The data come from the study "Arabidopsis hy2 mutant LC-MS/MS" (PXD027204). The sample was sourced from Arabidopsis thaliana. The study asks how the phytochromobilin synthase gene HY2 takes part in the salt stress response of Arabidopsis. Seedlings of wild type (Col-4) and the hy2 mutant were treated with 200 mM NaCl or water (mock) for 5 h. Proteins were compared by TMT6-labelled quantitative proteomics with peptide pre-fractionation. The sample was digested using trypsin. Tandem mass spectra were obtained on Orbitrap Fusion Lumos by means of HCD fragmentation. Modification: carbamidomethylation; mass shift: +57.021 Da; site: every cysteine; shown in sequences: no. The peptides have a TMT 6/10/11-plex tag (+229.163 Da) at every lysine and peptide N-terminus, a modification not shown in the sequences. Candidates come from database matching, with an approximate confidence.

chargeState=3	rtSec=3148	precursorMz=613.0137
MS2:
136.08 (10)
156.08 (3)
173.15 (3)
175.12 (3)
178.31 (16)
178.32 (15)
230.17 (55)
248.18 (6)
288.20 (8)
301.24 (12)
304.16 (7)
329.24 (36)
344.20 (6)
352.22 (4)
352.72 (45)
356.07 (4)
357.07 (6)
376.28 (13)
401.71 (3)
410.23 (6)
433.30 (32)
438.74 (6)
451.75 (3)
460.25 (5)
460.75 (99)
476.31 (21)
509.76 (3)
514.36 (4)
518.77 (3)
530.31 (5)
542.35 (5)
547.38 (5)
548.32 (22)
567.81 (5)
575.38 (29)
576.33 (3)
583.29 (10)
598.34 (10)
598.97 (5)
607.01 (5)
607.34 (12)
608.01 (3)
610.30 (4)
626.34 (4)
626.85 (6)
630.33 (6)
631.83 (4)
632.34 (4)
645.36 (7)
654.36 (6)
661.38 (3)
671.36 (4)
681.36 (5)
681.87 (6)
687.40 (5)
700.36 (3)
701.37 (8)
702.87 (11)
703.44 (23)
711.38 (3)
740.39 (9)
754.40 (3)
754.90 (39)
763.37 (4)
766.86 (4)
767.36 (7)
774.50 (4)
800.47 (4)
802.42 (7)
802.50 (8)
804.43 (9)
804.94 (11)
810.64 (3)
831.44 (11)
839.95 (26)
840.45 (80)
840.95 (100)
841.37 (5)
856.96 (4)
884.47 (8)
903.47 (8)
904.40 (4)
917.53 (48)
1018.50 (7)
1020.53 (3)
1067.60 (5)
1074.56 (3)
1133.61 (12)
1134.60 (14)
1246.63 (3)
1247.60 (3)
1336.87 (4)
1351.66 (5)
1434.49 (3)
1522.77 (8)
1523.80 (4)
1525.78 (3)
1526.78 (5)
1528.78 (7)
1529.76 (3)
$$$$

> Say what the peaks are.
y1 (376.28), y2 (433.30), y3 (548.32), y4^2 (352.72), y5^2 (410.23), y6^2 (460.75), y8 (1134.60), y8^2 (567.81), y9^2 (631.83), y10^2 (681.36), y11^2 (754.90), b1 (329.24), b2 (476.31), b3 (575.38), b4 (703.44), b5 (802.50), b6 (917.53), b8 (1133.61), b9^2 (645.36), b10^2 (702.87), y3-H2O (530.31), y4-NH3 (687.40), y4-NH3^2 (344.20), y5-NH3 (802.42), y5-NH3^2 (401.71), y6-NH3 (903.47), y6-H2O^2 (451.75), y7-NH3 (1018.50), y7-NH3^2 (509.76), a1 (301.24), a3 (547.38), p-H2O^3 (607.01), p-NH3^3 (607.34), intact tag (230.17), y10^2 13C (681.87)

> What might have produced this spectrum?
VFVQVDTDRDGK [99%]

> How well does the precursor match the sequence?
The calculated m/z equals 613.0122; accordingly, the error equals +2.5 ppm.